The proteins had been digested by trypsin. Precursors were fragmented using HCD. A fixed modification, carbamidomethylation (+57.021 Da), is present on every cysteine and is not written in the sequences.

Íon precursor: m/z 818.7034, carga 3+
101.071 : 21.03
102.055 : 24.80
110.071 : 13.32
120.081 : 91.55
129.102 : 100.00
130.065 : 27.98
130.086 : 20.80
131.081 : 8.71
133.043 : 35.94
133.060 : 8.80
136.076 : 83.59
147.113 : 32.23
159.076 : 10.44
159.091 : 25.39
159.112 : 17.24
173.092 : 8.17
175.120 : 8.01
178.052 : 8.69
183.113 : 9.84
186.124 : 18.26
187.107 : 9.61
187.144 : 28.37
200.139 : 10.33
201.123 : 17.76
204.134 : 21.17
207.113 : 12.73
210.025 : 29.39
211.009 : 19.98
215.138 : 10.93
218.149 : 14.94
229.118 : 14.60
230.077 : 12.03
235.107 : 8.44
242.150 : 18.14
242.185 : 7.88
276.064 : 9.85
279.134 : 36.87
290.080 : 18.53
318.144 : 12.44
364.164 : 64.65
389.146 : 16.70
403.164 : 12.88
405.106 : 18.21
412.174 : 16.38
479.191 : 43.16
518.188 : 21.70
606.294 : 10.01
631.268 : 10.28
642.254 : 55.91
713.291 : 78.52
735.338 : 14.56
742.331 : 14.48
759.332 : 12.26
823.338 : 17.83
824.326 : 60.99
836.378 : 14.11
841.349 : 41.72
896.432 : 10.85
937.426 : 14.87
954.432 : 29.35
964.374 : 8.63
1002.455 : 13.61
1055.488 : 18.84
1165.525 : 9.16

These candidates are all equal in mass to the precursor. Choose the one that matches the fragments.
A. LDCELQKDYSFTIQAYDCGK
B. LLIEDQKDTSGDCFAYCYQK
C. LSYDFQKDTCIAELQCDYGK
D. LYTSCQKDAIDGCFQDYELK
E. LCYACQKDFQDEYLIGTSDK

A: LDCELQKDYSFTIQAYDCGK.

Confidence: very high, 99%
Fragment ions: 101.071 imm. Q; 102.055 imm. E; 120.081 imm. F; 129.102 y1-H2O; 130.086 y1-NH3; 133.043 imm. C(cam); 136.076 imm. Y; 147.113 y1; 186.124 y2-H2O; 187.107 y2-NH3; 187.144 int(TI-CO); 201.123 a2; 204.134 y2; 207.113 int(SF-CO); 215.138 int(TI); 229.118 b2; 235.107 int(SF); 242.150 int(LQ); 276.064 int(DC); 290.080 int(CE); 364.164 y3; 389.146 b3; 403.164 int(CEL); 405.106 int(DCE); 412.174 y7-H2O++; 479.191 y4; 518.188 b4; 631.268 b5; 642.254 y5; 713.291 y6; 759.332 b6; 823.338 y7-H2O; 824.326 y7-NH3; 841.349 y7; 954.432 y8; 1002.455 b8; 1055.488 y9; 1165.525 b9